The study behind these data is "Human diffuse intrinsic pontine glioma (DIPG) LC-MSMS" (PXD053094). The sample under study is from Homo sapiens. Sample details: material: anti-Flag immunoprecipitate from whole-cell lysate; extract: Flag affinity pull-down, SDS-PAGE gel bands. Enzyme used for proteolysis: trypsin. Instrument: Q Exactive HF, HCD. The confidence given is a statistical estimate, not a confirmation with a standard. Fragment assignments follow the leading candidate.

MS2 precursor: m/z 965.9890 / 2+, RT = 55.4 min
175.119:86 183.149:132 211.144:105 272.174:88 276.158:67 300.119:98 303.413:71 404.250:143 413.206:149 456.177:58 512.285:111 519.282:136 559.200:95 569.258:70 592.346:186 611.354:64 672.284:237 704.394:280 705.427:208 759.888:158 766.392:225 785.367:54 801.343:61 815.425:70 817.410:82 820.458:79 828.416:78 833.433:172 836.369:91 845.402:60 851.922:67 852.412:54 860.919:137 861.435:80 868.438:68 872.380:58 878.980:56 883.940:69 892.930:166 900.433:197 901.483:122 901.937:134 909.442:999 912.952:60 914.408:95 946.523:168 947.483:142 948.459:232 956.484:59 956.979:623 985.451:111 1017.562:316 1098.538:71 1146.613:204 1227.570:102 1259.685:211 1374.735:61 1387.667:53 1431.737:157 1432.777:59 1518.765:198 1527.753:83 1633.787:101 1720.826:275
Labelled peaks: y2 at 276.158, y3 at 404.250, y4 at 519.282, y6 at 704.394, y7 at 833.433, y8 at 946.523, y9 at 1017.562, y10 at 1146.613, y11 at 1259.685, y12 at 1374.735, y13 at 1431.737, y14 at 1518.765, y14^2 at 759.888, y15 at 1633.787, y15^2 at 817.410, y16 at 1720.826, y16^2 at 860.919, y17^2 at 909.442, b2 at 211.144, b4 at 413.206, b7 at 672.284, b8 at 785.367, b9 at 914.408, b10 at 985.451, b11 at 1098.538, b12 at 1227.570, b16^2 at 828.416, b17^2 at 892.930, y7-18 at 815.425, y16-18^2 at 851.922, y16-17^2 at 852.412, y17-18^2 at 900.433, b17-18^2 at 883.940, a2 at 183.149, prec-18^2 at 956.979, PSD internal at 300.119, PSDSGD internal at 559.200
Leading candidate: LPSDSGDLEALEGKDKEK
How sure: 0.99
Runners-up: none in contention
Modified residues: none; Elemental formula: C81H135N21O33; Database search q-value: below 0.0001; From protein: Ribosome quality control complex subunit NEMF (NEMF, O60524)